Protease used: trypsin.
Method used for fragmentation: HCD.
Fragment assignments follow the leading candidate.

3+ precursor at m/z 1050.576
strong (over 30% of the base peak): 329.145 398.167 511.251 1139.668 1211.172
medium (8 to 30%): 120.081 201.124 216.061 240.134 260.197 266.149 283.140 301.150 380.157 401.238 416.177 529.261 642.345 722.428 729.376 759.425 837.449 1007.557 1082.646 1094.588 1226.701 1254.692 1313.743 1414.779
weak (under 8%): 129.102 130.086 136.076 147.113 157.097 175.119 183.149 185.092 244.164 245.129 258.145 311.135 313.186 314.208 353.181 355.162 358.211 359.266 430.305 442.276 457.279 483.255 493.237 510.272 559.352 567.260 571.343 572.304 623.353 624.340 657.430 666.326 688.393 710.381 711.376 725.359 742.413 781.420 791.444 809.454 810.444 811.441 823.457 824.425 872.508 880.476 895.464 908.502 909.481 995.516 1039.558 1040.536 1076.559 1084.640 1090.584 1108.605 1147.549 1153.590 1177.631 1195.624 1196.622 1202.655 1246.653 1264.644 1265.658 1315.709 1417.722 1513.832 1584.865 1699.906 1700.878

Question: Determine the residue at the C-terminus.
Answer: Lysine (K).

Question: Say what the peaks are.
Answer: 120.081 = immonium F, 129.102 = y1-H2O, 130.086 = y1-NH3, 147.113 = y1, 157.097 = internal SP-CO, 185.092 = internal SP, 201.124 = internal IS, 216.061 = b2, 240.134 = internal GIS-H2O, 245.129 = internal PF, 258.145 = internal GIS, 260.197 = y2, 266.149 = internal PPA, 301.150 = a3, 311.135 = b3-H2O, 314.208 = internal ISL, 329.145 = b3, 353.181 = internal SPPA, 358.211 = internal PFL, 359.266 = y3, 398.167 = b4-H2O, 401.238 = internal SLIS, 416.177 = b4, 430.305 = y4, 457.279 = internal PFLV, 510.272 = internal PPAPF, 511.251 = b5-H2O, 529.261 = b5, 572.304 = internal PFLVD, 623.353 = internal PPAPFL, 624.340 = b6-H2O, 642.345 = b6, 688.393 = y6, 729.376 = b7, 759.425 = y7, 872.508 = y8, 1082.646 = y10, 1139.668 = y11, 1202.655 = y24-NH3++, 1211.172 = y24++, 1226.701 = y12, 1254.692 = y25++, 1313.743 = y13, 1414.779 = y14, 1699.906 = y17

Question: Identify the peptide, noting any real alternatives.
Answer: [Carbamyl]-DGISLISPPAPFLVDAVTSSGPILAEEAVLK (confidence 99%)

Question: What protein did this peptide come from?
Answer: Band 4.1-like protein 5 (EPB41L5, Q9HCM4), residues 694 to 724.

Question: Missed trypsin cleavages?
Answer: None present.

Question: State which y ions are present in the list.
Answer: y1, y2, y3, y4, y6, y7, y8, y10, y11, y12, y13, y14, y17, y24 and y25.

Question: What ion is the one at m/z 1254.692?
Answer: The ion y25++ gives the peak at m/z 1254.692; it corresponds to the last 25 residues (SPPAPFLVDAVTSSGPILAEEAVLK), charge 2+.